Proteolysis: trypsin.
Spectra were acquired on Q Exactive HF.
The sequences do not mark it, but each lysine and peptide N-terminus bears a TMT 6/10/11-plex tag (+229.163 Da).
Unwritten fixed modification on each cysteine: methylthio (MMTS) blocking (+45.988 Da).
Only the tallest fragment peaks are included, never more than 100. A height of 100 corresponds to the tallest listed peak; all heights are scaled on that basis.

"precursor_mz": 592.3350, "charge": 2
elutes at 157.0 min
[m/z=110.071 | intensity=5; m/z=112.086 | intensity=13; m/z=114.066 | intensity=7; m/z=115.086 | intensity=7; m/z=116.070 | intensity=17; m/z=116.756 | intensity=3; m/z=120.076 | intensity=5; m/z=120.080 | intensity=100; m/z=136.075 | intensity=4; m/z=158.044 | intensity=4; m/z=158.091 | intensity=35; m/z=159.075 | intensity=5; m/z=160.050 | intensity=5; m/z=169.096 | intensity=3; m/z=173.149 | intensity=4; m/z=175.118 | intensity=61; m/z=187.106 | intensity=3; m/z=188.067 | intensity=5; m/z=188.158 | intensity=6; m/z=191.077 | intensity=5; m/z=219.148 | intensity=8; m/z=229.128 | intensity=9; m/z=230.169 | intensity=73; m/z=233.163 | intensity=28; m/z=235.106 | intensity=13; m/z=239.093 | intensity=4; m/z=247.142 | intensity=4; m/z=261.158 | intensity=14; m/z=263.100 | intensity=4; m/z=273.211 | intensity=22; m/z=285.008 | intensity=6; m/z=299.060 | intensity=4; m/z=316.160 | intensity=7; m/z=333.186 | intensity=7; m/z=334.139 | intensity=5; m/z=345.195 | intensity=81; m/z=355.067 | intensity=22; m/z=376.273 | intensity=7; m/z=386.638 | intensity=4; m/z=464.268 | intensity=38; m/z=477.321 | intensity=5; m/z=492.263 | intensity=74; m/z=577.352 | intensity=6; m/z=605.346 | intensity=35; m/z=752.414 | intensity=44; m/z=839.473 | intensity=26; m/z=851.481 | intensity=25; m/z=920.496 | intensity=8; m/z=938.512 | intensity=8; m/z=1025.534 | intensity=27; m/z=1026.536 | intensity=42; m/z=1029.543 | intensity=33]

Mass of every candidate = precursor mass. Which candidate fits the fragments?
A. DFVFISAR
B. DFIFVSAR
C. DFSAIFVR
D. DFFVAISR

B

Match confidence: 99%
Peaks accounted for: imm R-NH3 112.086 | imm F 120.080 | y1-NH3 158.091 | int. SA 159.075 | int. VS-H2O 169.096 | y1 175.118 | int. VS 187.106 | int. FV-CO 219.148 | y2-NH3 229.128 | tag ion 230.169 | int. FI-CO 233.163 | int. FV 247.142 | int. FI 261.158 | y3-NH3 316.160 | y3 333.186 | b1 345.195 | a2 464.268 | b2 492.263 | a3 577.352 | b3 605.346 | b4 752.414 | y7 839.473 | b5 851.481 | b6-H2O 920.496 | b6 938.512